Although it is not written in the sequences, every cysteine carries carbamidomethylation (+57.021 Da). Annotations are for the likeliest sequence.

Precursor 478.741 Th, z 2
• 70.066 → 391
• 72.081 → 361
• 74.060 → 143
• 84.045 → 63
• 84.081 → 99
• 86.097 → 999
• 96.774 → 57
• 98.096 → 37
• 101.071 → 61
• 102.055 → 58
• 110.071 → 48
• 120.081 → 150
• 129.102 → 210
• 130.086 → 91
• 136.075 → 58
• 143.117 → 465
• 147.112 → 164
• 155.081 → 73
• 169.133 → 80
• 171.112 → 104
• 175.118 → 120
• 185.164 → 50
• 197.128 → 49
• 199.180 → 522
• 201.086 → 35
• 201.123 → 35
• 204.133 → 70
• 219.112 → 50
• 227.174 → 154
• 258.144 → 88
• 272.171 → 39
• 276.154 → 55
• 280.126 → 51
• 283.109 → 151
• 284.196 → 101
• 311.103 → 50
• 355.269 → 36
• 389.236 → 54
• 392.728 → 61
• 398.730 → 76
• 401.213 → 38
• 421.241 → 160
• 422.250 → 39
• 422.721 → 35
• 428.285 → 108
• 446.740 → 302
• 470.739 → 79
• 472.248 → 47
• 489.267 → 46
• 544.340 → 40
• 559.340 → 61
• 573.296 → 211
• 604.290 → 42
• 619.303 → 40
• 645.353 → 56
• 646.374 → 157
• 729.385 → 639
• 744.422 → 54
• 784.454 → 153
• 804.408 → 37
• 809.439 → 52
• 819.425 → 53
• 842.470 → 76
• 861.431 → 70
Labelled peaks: 147.112 [y1], 276.154 [y2], 389.236 [y3], 559.340 [y5], 646.374 [y6], 809.439 [y7], 311.103 [b2], 129.102 [y1-H2O], 130.086 [y1-NH3], 258.144 [y2-H2O], 283.109 [a2], 446.740 [prec-CH4SO²⁺], 284.196 [GIL internal], 84.045 [imm E-H2O], 84.081 [imm K-NH3], 86.097 [imm L/I], 102.055 [imm E], 136.075 [imm Y]
Best hit: M(ox)YSGILEK
Match confidence: 0.99
PTMs: oxidation on M1 | Molecular formula: C42H69N9O14S | Monoisotopic mass: 955.4685 Da | Intensity explained: 34% | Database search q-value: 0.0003 | Observed mass: 955.467 Da

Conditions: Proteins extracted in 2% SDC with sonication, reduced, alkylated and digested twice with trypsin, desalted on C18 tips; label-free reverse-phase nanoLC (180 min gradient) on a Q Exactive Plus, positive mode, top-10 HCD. Sample conditions: organism: Synechococcus; treatment: cyanophage infection. The enzyme used for digestion was trypsin. Fragment ions were generated by HCD.